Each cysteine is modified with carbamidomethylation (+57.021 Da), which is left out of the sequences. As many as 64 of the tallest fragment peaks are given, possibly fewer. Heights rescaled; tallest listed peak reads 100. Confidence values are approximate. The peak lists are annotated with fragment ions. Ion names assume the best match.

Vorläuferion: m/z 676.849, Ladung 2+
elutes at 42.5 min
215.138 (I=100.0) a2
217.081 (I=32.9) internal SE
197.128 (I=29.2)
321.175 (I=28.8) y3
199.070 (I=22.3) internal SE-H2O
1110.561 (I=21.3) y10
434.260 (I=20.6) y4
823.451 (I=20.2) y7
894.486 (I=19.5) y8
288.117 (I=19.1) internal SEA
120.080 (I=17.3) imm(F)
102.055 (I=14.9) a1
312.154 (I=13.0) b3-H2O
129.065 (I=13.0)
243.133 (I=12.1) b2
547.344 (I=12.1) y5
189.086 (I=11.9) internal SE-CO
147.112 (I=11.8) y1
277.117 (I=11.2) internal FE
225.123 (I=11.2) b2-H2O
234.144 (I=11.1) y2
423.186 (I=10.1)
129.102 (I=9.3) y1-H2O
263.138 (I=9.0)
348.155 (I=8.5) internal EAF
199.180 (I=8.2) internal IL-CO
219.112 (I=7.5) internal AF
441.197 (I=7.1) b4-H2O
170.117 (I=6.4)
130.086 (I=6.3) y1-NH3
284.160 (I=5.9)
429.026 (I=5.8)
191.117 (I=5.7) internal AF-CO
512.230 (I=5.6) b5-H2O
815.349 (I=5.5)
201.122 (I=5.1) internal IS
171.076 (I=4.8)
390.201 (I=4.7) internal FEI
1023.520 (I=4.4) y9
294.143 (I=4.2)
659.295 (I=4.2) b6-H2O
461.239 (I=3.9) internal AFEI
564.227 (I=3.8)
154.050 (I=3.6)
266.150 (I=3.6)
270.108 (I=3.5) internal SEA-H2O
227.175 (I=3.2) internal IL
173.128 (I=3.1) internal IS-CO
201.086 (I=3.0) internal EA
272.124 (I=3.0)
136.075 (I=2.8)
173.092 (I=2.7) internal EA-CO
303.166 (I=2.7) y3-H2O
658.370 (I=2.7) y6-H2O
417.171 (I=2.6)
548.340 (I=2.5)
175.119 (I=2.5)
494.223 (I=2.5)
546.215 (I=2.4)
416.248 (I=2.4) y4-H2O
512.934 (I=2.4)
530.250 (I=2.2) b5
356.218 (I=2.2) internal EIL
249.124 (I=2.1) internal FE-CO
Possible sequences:
#1 Q(deam)ISEAFEILSSK (prob. 99%)
Modified residues: deamidation on Q1 | Chemical formula: C60H97N13O22 | Calculated mass: 1351.6871 Da | Matched intensity: 81% | From protein: Type II HSP40 co-chaperone (DASC09_048660, A0AAV5QS48) | Position in protein: 47-58

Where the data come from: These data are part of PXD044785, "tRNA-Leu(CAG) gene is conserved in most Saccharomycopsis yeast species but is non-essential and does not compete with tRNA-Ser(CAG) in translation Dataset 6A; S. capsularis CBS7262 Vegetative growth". Organism of origin: Saccharomycopsis capsularis. Experimental condition: strain: CBS7262; material: cells; time: vegetative growth, 3 days; medium: YPD agar. Enzyme used for proteolysis: trypsin. These are HCD spectra acquired on Q Exactive.